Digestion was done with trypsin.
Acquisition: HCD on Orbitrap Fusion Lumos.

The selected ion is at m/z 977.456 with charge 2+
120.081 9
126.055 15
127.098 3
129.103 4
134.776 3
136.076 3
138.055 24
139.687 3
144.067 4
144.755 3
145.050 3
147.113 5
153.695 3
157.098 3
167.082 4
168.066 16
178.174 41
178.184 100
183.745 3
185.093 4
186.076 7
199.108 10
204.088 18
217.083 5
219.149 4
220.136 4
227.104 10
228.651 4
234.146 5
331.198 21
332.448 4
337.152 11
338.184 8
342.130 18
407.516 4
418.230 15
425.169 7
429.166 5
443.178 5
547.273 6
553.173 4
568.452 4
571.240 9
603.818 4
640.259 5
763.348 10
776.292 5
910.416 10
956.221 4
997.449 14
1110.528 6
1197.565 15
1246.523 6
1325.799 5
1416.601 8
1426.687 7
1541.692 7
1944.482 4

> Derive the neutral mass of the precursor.
1952.897 Da, where the mass equals 2 times (m/z − 1.00728).

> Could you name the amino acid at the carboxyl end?
Residue: lysine (K).

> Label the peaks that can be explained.
imm F (120.08) | y_1-H2O (129.10) | y_1 (147.11) | y_2 (234.15) | y_3 (331.20) | internal PED (342.13) | y_4 (418.23) | internal PEDT (443.18) | y_5 (547.27) | internal PEDTQ (571.24) | y_7 (763.35) | y_8 (910.42) | y_9 (997.45) | y_10 (1110.53) | y_11 (1197.57) | y_14 (1541.69)

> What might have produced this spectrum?
VSPEDTQSLSFSEESPSK
Conf.: 0.99

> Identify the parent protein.
Microtubule-associated protein 1A (Map1a, Q9QYR6, Mus musculus), residues 1176 to 1193.